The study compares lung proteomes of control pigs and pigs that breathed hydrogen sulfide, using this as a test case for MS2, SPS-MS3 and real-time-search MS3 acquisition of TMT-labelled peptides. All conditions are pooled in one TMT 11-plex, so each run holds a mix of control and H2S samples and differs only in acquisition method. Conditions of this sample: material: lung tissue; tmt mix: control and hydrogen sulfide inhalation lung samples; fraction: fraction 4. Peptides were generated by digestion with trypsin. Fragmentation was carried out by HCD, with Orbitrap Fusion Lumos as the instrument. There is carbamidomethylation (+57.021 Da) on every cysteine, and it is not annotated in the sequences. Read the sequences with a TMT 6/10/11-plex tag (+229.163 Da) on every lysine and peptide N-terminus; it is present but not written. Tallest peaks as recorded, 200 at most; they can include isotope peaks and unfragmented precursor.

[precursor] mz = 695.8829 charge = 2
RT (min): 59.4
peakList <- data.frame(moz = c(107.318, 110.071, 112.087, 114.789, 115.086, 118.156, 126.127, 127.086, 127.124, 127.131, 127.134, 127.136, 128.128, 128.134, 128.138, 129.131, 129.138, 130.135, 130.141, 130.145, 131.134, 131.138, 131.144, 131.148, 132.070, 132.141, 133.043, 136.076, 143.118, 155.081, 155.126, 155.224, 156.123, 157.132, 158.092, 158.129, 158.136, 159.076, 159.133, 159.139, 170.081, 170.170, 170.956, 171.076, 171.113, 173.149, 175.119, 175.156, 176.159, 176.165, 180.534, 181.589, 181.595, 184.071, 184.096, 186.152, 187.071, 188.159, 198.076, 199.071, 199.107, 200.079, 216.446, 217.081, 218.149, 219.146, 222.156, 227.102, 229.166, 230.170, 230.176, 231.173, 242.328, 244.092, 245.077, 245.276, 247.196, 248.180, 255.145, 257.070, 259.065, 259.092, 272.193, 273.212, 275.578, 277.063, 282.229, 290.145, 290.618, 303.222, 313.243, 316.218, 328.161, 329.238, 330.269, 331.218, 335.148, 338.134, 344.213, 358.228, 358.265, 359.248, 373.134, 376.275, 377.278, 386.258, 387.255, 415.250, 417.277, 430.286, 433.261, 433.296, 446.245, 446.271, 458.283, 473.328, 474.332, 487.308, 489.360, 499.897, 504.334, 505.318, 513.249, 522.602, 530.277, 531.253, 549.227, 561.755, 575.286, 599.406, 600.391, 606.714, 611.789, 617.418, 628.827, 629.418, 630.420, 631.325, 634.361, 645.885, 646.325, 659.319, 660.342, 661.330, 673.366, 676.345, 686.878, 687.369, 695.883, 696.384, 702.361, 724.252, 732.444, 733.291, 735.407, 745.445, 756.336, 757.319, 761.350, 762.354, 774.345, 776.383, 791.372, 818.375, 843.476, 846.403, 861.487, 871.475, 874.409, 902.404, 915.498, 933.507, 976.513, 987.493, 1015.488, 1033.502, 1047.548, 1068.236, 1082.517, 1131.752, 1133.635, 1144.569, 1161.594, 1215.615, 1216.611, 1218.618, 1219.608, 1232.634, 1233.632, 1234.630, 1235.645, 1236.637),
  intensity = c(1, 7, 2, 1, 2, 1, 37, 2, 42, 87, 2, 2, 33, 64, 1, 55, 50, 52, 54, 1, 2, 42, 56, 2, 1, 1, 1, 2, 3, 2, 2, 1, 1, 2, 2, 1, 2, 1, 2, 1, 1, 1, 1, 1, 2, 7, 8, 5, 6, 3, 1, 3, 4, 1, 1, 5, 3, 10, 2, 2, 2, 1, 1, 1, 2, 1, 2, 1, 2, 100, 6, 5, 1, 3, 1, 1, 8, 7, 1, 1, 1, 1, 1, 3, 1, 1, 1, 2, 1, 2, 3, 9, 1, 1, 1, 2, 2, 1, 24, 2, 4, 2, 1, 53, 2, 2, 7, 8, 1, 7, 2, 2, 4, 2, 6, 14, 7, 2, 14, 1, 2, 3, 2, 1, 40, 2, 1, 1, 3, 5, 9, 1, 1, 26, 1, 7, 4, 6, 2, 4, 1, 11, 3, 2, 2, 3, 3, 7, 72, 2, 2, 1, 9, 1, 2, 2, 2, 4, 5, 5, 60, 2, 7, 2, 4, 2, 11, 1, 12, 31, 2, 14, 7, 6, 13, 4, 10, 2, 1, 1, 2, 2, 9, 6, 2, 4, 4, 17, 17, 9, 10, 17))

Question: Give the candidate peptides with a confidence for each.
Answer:
* NADEDQIK - firm, 99%

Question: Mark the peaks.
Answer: 376.275 = y1, 489.360 = y2, 617.418 = y3, 732.444 = y4, 861.487 = y5, 976.513 = y6, 1047.548 = y7, 344.213 = b1, 415.250 = b2, 530.277 = b3, 659.319 = b4, 774.345 = b5, 902.404 = b6, 1015.488 = b7, 358.265 = y1-H2O, 359.248 = y1-NH3, 599.406 = y3-H2O, 600.391 = y3-NH3, 843.476 = y5-H2O, 513.249 = b3-NH3, 756.336 = b5-H2O, 757.319 = b5-NH3, 316.218 = a1, 387.255 = a2, 631.325 = a4, 874.409 = a6, 987.493 = a7, 686.878 = prec-H2O(2+), 687.369 = prec-NH3(2+), 695.883 = prec(2+), 159.076 = internal AD-CO, 187.071 = internal AD, 217.081 = internal DE-CO, 244.092 = internal DQ, 245.077 = internal DE, 373.134 = internal EDQ, 230.170 = cleaved tag, 126.127 = reporter, 127.124 = reporter, 127.131 = reporter, 127.134 = reporter, 127.136 = reporter, 128.128 = reporter, 128.134 = reporter, 128.138 = reporter, 129.131 = reporter, 129.138 = reporter, 130.135 = reporter, 130.141 = reporter, 130.145 = reporter, 131.134 = reporter, 131.138 = reporter, 131.144 = reporter, 131.148 = reporter, 231.173 = cleaved tag+i, 377.278 = y1+i, 696.384 = prec(2+)+i